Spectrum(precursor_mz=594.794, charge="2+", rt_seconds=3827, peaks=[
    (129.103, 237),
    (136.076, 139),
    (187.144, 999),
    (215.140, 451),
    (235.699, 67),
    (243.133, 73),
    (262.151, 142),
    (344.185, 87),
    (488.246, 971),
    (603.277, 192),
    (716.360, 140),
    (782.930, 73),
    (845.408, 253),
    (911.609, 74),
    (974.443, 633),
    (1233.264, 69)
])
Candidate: TLEELDPESR, probability 99%
Mods: none
Molecular formula: C49H81N13O21
Calculated monoisotopic mass: 1187.5670 Da
Explained intensity: 86%
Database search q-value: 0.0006
Fragment assignments: 187.14 [a2], 215.14 [b2], 243.13 [internal-LE], 262.15 [y2], 344.19 [b3], 488.25 [y4], 603.28 [y5], 716.36 [y6], 845.41 [y7], 974.44 [y8]

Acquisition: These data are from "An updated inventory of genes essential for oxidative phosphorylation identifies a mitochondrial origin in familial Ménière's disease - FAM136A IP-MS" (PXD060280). The material is from Homo sapiens. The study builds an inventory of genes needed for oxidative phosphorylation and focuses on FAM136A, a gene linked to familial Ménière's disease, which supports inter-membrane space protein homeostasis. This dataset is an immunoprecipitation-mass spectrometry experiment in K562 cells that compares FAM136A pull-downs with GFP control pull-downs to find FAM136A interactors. The proteins underwent trypsin digestion. The instrument in this experiment was Orbitrap Exploris 480; ions were fragmented by HCD.